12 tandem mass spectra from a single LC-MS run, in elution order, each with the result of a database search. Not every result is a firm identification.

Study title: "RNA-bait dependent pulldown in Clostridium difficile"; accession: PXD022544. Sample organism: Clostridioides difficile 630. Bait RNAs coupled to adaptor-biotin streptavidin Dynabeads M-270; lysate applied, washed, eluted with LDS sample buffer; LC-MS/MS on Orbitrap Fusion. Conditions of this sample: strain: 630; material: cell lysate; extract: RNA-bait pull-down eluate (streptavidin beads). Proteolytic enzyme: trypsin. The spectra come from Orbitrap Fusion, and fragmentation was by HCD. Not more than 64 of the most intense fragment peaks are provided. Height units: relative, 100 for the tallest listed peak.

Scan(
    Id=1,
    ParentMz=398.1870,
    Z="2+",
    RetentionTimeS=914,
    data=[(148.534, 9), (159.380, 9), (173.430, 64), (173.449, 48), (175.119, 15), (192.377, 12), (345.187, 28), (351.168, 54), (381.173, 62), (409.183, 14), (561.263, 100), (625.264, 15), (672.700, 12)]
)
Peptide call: GISEM[Oxidation]SR, probability 0.90
Mods: oxidation on M5
Chemical formula: C30H54N10O13S
Intensity explained: 39%
Protein: Glycerol-3-phosphate dehydrogenase [NAD(P)+] (gpsA, Q182W5)
Residues: 220-226
Residues the ladder does not order: G1-I2, S3-E4, M5-S6
Identified fragments: {"561.263": "y5-64", "345.187": "y3-64", "625.264": "y5", "175.119": "y1", "409.183": "y3"}

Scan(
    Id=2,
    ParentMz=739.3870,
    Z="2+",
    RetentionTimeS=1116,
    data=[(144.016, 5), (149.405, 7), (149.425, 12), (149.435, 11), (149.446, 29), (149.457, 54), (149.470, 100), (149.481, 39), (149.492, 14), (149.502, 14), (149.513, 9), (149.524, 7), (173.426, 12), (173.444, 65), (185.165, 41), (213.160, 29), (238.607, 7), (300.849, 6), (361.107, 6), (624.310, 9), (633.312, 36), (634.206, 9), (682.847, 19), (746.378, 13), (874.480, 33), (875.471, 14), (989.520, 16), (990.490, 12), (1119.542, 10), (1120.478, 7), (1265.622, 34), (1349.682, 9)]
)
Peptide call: IVFEDKREGQEK, probability 0.90
Mods: none
Chemical formula: C64H104N18O22
Intensity explained: 33%
Protein: DNA gyrase subunit B (gyrB, Q18C89)
Residues: 201-212
Residues the ladder does not order: F3-E4, R7-K12
Identified fragments: {"185.165": "a2", "633.312": "y10^2", "1265.622": "y10", "874.480": "y7", "213.160": "b2", "682.847": "y11^2", "989.520": "y8", "746.378": "y6", "624.310": "y10-18^2"}

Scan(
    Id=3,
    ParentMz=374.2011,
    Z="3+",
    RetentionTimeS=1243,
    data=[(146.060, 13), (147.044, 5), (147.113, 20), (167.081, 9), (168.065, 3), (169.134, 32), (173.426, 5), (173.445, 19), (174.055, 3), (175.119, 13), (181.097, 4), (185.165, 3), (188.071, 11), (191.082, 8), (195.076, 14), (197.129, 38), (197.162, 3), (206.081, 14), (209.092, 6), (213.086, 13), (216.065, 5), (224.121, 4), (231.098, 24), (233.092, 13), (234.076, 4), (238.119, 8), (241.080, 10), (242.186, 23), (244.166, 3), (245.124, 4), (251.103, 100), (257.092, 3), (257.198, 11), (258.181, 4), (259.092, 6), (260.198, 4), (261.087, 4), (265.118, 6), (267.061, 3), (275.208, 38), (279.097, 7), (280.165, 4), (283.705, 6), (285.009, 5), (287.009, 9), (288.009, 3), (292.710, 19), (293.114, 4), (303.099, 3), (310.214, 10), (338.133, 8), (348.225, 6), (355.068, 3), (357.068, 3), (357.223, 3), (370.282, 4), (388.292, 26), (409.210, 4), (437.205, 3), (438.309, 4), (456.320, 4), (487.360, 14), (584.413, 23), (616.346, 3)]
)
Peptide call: DYEEPVIKK, probability 0.99
Mods: none
Chemical formula: C51H81N11O17
Intensity explained: 42%
Residues the ladder does not order: D1-Y2
Identified fragments: {"251.103": "a2", "275.208": "y2", "388.292": "y3", "584.413": "y5", "147.113": "y1", "292.710": "y5^2", "487.360": "y4", "257.198": "y2-18", "310.214": "internal PVI", "279.097": "b2", "348.225": "y6-18^2", "258.181": "y2-17", "438.309": "internal PVIK", "370.282": "y3-18", "261.087": "b2-18"}

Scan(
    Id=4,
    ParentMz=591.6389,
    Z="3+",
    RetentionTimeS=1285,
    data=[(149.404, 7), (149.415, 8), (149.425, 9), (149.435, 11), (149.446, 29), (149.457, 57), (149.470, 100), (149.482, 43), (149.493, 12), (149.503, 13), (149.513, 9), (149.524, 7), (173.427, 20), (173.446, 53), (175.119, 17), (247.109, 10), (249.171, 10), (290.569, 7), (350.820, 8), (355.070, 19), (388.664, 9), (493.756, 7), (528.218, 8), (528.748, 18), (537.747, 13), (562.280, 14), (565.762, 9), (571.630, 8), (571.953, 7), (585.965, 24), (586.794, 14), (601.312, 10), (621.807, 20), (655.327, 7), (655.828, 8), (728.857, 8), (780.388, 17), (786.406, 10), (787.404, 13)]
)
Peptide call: GRGFLPSRDGEHFAAR, probability 0.90
Mods: none
Chemical formula: C77H117N27O22
Intensity explained: 20%
Protein: Nitrite and sulfite reductase subunit (CD630_17960, Q187A4)
Residues: 14-29
Residues the ladder does not order: G1-R2, G3-L5, P6-D9, G10-E11
Identified fragments: {"585.965": "precursor-17^3", "621.807": "y11^2", "780.388": "y14^2", "175.119": "y1", "586.794": "b11^2", "601.312": "y5", "728.857": "b13^2", "655.828": "b12^2 13C", "655.327": "b12^2", "493.756": "b9^2"}

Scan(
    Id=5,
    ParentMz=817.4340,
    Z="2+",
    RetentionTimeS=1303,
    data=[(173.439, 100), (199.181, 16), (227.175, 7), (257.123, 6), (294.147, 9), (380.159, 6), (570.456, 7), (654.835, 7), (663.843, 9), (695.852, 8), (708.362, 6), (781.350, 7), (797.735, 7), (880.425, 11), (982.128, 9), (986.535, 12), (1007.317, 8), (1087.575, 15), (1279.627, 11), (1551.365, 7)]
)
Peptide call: LIQQTGLVSERDM[Oxidation]K, probability 0.90
Mods: oxidation on M13
Chemical formula: C68H120N20O24S
Intensity explained: 28%
Protein: Elongation factor 4 (lepA, Q182F4)
Residues: 28-41
Residues the ladder does not order: Q4-L7, S9-D12, M13-K14
Identified fragments: {"199.181": "a2", "1087.575": "y10-64", "1279.627": "y11", "880.425": "y7", "294.147": "y2", "781.350": "y6", "227.175": "b2"}

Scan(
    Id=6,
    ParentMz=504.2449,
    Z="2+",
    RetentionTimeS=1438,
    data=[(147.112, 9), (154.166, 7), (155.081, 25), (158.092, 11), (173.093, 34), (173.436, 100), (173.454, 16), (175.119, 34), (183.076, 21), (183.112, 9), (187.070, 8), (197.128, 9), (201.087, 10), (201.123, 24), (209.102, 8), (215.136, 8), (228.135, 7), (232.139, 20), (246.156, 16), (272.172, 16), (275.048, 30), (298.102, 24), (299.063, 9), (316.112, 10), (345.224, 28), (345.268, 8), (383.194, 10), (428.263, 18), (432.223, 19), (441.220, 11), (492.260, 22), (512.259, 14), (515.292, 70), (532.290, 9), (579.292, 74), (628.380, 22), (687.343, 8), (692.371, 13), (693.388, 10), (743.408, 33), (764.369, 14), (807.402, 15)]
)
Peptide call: EADLSM[Oxidation]LGR, probability 0.99
Mods: oxidation on M6
Chemical formula: C40H70N12O16S
Intensity explained: 53%
Protein: Chaperonin GroEL (groEL, Q18CT5)
Residues: 309-317
Residues the ladder does not order: E1-A2
Identified fragments: {"579.292": "y5", "515.292": "y5-64", "173.093": "a2", "175.119": "y1", "743.408": "y7-64", "345.224": "y3", "298.102": "b3-18", "492.260": "y4", "628.380": "y6-64", "183.076": "b2-18", "232.139": "y2", "428.263": "y4-64", "807.402": "y7", "692.371": "y6", "158.092": "y1-17", "316.112": "b3", "201.087": "b2"}

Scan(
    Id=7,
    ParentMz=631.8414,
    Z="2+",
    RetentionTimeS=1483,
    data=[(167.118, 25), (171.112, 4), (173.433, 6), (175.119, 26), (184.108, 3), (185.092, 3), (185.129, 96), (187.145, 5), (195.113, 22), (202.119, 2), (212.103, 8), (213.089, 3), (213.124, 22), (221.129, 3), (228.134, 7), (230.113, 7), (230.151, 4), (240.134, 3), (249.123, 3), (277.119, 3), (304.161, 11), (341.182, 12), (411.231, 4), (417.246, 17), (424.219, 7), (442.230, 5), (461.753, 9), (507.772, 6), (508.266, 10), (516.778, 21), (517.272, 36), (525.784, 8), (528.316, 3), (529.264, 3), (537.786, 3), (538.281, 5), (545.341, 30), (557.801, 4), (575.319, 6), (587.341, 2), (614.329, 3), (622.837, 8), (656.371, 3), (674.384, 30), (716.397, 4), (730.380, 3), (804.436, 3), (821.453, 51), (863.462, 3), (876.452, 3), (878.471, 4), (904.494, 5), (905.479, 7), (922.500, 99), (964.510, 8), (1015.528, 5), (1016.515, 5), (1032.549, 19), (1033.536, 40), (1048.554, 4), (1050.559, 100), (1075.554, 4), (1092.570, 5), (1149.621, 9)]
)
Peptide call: ITSSDESIIVAK, probability 0.60
Identified fragments: {"1149.621": "y11", "622.837": "precursor-18^2", "187.145": "a2", "1048.554": "y10"}

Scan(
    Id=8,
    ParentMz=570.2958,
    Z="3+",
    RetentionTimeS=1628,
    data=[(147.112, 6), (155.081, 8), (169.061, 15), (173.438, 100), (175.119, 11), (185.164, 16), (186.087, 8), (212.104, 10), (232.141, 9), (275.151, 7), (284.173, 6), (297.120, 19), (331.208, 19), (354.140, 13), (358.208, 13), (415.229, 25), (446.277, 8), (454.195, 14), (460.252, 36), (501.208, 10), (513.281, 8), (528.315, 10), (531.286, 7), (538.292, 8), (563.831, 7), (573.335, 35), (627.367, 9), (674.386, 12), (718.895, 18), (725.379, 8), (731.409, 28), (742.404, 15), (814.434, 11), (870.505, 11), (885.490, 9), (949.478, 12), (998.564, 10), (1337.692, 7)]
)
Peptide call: EGQGFKIAM[Oxidation]GTLEVGR, probability 0.99
Mods: oxidation on M9
Chemical formula: C73H121N21O24S
Intensity explained: 41%
Protein: Acyl-CoA dehydrogenase, short-chain specific (acdB, Q188I5)
Residues: 226-241
Residues the ladder does not order: E1-I7, A8-M9
Identified fragments: {"460.252": "y4", "573.335": "y5", "731.409": "y7", "331.208": "y3", "297.120": "b3-18", "169.061": "b2-18", "354.140": "b4-18", "949.478": "y9", "674.386": "y6", "175.119": "y1", "998.564": "y10-64", "501.208": "b5-18", "232.141": "y2", "446.277": "internal GFKI"}

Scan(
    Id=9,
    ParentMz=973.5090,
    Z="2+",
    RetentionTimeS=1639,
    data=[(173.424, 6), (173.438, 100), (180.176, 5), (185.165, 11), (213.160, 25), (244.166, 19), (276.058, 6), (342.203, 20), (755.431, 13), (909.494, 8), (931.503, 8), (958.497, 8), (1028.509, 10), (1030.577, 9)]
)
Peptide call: VLELGKDVAM[Oxidation]QVAAM[Oxidation]NPK, probability 0.60
Identified fragments: {"213.160": "b2", "342.203": "b3", "244.166": "y2", "755.431": "b7", "185.165": "a2"}

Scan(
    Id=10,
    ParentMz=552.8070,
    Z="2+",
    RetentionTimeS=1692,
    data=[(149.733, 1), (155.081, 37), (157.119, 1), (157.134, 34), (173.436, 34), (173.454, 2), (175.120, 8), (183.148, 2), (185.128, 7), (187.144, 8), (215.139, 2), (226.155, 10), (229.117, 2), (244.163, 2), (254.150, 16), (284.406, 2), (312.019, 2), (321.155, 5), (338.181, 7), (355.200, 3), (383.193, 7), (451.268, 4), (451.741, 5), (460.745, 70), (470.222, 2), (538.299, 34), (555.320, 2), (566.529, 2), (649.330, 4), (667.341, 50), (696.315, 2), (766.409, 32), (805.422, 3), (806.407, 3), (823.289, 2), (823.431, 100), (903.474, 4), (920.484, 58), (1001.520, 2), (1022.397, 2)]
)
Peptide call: AIPGVESIYR, probability 0.99
Mods: none
Chemical formula: C50H81N13O15
Intensity explained: 85%
Protein: GTP diphosphokinase (relA, Q183H8)
Residues: 723-732
Residues the ladder does not order: A1-I2
Identified fragments: {"823.431": "y7", "460.745": "y8^2", "920.484": "y8", "667.341": "y5", "155.081": "internal PG", "538.299": "y4", "157.134": "a2", "766.409": "y6", "254.150": "internal PGV", "175.120": "y1", "383.193": "internal PGVE", "338.181": "y2", "185.128": "b2", "321.155": "y2-17", "451.741": "y8-18^2", "451.268": "y3", "649.330": "y5-18", "805.422": "y7-18", "806.407": "y7-17", "470.222": "internal PGVES", "229.117": "internal VE"}

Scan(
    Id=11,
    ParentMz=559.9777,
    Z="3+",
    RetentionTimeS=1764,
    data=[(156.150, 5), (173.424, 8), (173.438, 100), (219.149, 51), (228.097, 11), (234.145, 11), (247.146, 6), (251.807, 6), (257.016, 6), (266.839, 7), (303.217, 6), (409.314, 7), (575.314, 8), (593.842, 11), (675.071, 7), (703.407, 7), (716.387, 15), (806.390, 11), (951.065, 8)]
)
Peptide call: FVGSTLEQLKNNLSK, probability 0.90
Mods: none
Chemical formula: C74H124N20O24
Intensity explained: 38%
Protein: Glycine--tRNA ligase beta subunit (glyS, Q182B8)
Residues: 18-32
Residues the ladder does not order: F1-V2, G3-T5, L6-L9, N11-L13, S14-K15
Identified fragments: {"219.149": "a2", "716.387": "y13^2", "234.145": "y2", "593.842": "y10^2", "575.314": "y5", "703.407": "y6", "247.146": "b2"}

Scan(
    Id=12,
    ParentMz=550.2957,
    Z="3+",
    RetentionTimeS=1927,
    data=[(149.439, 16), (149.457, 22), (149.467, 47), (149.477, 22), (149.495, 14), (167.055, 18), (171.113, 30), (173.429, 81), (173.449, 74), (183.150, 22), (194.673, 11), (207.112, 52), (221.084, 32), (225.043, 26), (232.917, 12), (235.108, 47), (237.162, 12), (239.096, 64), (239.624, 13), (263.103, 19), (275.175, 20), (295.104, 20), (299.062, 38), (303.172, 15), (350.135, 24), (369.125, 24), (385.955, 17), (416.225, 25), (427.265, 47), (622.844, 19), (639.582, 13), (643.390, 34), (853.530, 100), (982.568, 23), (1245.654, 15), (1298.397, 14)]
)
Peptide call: GLSFDFEPIKVSGPR, probability 0.90
Mods: none
Chemical formula: C76H117N19O22
Intensity explained: 28%
Protein: Iron-dependent hydrogenase (CD630_08940, Q18A86)
Residues: 411-425
Residues the ladder does not order: G1-L2, S3-F4, D5-F6, P8-I9, K10-V11, S12-R15
Identified fragments: {"853.530": "y8", "427.265": "y8^2", "643.390": "y6", "171.113": "b2", "416.225": "y4", "350.135": "internal SFD", "982.568": "y9", "622.844": "y11^2"}